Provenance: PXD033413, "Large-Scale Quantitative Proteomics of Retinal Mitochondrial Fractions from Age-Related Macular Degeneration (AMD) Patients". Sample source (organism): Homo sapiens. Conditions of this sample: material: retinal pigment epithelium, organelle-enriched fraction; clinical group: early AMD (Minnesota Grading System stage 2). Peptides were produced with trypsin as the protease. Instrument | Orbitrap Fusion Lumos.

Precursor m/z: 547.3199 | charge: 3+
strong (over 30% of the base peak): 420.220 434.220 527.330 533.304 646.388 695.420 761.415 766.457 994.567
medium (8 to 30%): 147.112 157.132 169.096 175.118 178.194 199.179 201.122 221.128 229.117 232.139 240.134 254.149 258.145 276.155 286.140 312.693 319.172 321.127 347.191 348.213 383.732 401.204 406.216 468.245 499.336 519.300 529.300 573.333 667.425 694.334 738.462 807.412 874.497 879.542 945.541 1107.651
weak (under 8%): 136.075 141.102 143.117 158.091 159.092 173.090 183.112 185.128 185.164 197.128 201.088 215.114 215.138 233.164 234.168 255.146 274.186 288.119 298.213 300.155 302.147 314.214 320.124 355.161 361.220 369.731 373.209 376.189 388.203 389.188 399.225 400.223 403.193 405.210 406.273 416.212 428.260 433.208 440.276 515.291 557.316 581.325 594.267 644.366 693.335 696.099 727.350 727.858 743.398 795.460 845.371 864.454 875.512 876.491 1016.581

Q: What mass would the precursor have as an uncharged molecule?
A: Computed: 1638.938 Da. Method: (m/z − 1.00728) × 3.

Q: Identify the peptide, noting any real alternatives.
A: RLTGVPAALDLITSGR
Confidence in the match: very strong, 99%

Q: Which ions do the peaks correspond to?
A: y1+ (175.118), y2+ (232.139), y3+ (319.172), y4+ (420.220), y5+ (533.304), y6+ (646.388), y7+ (761.415), y8+ (874.497), y9+ (945.541), y10+ (1016.581), y11++ (557.316), b4+ (428.260), b5+ (527.330), b6++ (312.693), b7+ (695.420), b7++ (348.213), b8+ (766.457), b8++ (383.732), b9+ (879.542), b9++ (440.276), b10+ (994.567), b11+ (1107.651), y1-NH3+ (158.091), y2-NH3+ (215.114), y3-NH3+ (302.147), y4-NH3+ (403.193), y5-H2O+ (515.291), y7-H2O+ (743.398), a5+ (499.336), a7+ (667.425), a8+ (738.462), PA-CO internal (141.102), AL-CO internal (157.132), PA internal (169.096), AL internal (185.128), VP internal (197.128), LD-CO internal (201.122), LT internal (215.138), LD internal (229.117), PAA internal (240.134), GVP internal (254.149), TGV internal (258.145), ALD internal (300.155), PAALD internal (468.245), PAALDL internal (581.325)